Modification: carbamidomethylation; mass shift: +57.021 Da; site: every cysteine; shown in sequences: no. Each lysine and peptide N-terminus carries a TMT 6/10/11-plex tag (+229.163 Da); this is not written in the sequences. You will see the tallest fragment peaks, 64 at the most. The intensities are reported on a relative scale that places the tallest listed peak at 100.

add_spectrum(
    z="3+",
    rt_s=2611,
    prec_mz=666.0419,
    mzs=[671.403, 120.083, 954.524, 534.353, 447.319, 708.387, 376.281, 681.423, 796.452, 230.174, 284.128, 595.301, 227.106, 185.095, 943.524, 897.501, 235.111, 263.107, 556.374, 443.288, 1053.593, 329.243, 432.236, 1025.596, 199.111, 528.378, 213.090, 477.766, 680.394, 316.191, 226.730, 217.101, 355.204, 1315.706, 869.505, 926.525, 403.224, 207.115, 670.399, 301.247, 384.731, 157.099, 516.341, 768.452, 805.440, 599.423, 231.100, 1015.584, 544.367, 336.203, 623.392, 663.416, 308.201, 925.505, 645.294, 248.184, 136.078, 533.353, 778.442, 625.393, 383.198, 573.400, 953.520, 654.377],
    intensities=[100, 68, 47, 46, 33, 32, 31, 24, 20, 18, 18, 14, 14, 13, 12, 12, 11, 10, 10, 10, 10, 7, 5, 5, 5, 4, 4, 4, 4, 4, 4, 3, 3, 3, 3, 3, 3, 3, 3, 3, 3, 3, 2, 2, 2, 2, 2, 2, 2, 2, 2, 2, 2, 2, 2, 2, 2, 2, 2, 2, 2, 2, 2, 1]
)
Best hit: VNLDPEGVFDFSAK, probability 99%
Monoisotopic mass: 1995.0719 Da | Share of listed intensity explained: 84% | Bond coverage: 13 of 13
Annotation: 376.281 -> y1; 447.319 -> y2; 534.353 -> y3; 681.423 -> y4; 796.452 -> y5; 943.524 -> y6; 329.243 -> b1; 443.288 -> b2; 556.374 -> b3; 671.403 -> b4; 768.452 -> b5; 897.501 -> b6; 954.524 -> b7; 1053.593 -> b8; 516.341 -> y3-H2O; 663.416 -> y4-H2O; 778.442 -> y5-H2O; 925.505 -> y6-H2O; 654.377 -> b4-NH3; 301.247 -> a1; 528.378 -> a3; 869.505 -> a6; 926.525 -> a7; 1025.596 -> a8; 157.099 -> internal GV; 185.095 -> internal DP-CO; 199.111 -> internal PE-CO; 207.115 -> internal FS-CO; 213.090 -> internal DP; 217.101 -> internal FS-H2O; 227.106 -> internal PE; 235.111 -> internal FS; 263.107 -> internal FD; 284.128 -> internal PEG; 383.198 -> internal PEGV; 645.294 -> internal PEGVFD; 120.083 -> immonium F; 230.174 -> tag ion

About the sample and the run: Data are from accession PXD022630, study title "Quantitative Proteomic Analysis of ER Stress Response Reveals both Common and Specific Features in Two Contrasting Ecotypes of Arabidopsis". Sample origin: Arabidopsis thaliana. enzyme=trypsin. The peptide ions were fragmented by HCD; the mass spectrometer was Q Exactive.